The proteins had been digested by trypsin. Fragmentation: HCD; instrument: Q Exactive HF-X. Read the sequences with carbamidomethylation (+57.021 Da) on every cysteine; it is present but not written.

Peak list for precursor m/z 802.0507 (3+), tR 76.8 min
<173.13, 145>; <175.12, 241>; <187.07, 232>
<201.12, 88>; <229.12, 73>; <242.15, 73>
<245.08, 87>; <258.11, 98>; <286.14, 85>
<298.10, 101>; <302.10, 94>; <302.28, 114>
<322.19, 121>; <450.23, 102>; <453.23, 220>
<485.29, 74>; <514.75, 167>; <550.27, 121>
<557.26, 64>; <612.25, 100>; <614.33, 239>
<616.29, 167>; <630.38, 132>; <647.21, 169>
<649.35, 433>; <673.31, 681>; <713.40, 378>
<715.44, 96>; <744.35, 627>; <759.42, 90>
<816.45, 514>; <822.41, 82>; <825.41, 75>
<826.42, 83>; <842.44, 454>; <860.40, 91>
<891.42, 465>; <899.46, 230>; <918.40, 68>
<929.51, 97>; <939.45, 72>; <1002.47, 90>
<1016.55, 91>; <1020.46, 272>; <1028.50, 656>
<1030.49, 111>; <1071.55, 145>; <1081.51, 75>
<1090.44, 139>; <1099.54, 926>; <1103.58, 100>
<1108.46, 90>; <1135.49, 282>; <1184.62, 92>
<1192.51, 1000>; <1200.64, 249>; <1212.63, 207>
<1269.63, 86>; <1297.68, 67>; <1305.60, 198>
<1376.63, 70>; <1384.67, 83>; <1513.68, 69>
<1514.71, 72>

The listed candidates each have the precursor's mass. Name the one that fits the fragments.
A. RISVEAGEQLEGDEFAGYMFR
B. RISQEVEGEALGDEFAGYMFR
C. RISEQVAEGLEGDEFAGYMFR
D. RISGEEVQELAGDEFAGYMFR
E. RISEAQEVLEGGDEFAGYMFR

Answer: B, RISQEVEGEALGDEFAGYMFR. Number of matched b and y ions: 15 for A, 24 for B, 15 for C, 18 for D and 14 for E.

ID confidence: 0.90
Ions assigned: y1 175.12 | y2 322.19 | y3 453.23 | y4 616.29 | y5 673.31 | y6 744.35 | y7 891.42 | y8 1020.46 | y9 1135.49 | y10 1192.51 | y11 1305.60 | y12 1376.63 | b4 485.29 | b5 614.33 | b6 713.40 | b7 842.44 | b8 899.46 | b8 2+ 450.23 | b9 1028.50 | b9 2+ 514.75 | b10 1099.54 | b10 2+ 550.27 | b11 1212.63 | b13 1384.67 | b7-NH3 825.41 | a10 1071.55 | a11 1184.62 | internal IS-CO 173.13 | internal EG 187.07 | internal IS 201.12 | internal EV 229.12 | internal ALG 242.15 | internal DE 245.08 | internal QE 258.11 | internal VEG 286.14 | internal GDE 302.10